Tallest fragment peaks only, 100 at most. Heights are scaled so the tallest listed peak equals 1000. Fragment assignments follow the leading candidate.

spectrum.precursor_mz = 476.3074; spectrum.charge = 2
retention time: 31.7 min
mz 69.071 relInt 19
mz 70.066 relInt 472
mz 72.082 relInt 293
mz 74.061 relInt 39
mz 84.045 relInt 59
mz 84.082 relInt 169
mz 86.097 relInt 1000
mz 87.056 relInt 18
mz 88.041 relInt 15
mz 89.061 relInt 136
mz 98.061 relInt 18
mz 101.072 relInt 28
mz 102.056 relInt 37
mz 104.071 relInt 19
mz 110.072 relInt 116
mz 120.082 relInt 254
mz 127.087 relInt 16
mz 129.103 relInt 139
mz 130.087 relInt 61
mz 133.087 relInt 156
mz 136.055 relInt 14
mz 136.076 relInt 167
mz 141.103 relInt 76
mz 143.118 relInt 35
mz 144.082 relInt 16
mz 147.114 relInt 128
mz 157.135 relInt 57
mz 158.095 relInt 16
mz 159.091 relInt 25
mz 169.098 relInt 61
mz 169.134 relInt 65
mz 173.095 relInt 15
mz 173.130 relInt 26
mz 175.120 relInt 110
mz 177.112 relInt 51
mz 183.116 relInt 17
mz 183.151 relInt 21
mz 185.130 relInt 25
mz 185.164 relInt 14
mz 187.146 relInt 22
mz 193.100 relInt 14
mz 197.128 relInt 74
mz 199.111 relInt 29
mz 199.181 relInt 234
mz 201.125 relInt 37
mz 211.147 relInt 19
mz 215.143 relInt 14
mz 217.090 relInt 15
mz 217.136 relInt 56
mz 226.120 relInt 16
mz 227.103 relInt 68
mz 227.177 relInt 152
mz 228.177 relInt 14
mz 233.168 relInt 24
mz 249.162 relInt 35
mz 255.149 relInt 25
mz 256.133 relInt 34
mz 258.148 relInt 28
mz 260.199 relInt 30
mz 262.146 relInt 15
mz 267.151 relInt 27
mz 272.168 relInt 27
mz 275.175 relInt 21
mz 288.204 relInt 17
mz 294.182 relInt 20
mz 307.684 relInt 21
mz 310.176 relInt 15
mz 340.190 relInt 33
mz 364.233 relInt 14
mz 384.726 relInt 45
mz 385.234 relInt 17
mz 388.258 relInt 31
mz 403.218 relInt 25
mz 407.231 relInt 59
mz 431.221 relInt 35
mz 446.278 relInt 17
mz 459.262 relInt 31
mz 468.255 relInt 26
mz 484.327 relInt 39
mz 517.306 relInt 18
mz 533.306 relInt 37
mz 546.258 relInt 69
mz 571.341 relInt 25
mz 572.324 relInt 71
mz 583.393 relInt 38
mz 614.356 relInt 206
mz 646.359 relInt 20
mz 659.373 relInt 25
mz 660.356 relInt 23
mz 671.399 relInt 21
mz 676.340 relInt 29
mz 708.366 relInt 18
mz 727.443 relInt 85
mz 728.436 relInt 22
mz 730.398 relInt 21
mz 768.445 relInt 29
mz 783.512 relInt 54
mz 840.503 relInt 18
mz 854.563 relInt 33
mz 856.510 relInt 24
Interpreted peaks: y1 +R 175.120 | y2 +P 272.168 | y4 +VL 484.327 | y5 +V 583.393 | y7 +SL 783.512 | y8 +A 854.563 | b2 +PA 169.098 | b3 +S 256.133 | y1-17 158.095 | y2-17 255.149 | a2 141.103 | imm P 70.066 | imm V 72.082 | imm L/I 86.097
Suggested sequence: PASLVVLPR
Reliability: 65%
Alternative assignments: anything else (35%)
Measured neutral mass: 950.600 Da

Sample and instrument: This sample is of Homo sapiens origin. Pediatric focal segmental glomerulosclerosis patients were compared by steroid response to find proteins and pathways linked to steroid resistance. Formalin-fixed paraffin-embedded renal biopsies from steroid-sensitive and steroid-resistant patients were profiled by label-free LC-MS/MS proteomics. Experimental condition: material: kidney biopsy, formalin-fixed paraffin-embedded; clinical group: focal segmental glomerulosclerosis (children). The proteins underwent trypsin digestion. Spectra from Q Exactive HF, fragmentation method HCD.